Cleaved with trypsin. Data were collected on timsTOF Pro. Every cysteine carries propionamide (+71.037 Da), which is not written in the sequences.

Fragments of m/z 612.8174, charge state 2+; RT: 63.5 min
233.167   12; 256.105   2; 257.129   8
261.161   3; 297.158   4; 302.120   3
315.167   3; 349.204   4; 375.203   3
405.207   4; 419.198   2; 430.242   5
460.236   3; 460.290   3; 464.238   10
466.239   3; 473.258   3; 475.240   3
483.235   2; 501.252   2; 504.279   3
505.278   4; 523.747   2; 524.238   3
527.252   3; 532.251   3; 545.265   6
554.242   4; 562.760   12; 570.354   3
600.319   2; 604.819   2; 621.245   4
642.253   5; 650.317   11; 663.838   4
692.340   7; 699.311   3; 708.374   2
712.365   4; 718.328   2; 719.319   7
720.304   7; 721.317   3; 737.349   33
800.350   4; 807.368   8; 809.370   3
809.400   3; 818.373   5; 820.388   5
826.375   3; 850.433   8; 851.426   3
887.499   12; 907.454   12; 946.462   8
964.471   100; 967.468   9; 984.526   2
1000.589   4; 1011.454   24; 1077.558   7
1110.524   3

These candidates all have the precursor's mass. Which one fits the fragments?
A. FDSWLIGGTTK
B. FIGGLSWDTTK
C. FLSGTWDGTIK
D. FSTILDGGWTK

FIGGLSWDTTK (B).

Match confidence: almost certain, 99%
What each peak is:
- 349.204: y3
- 464.238: y4
- 650.317: y5
- 737.349: y6
- 850.433: y7
- 907.454: y8
- 964.471: y9
- 1077.558: y10
- 261.161: b2
- 375.203: b4
- 946.462: y9-H2O
- 233.167: a2
- 315.167: GGLS internal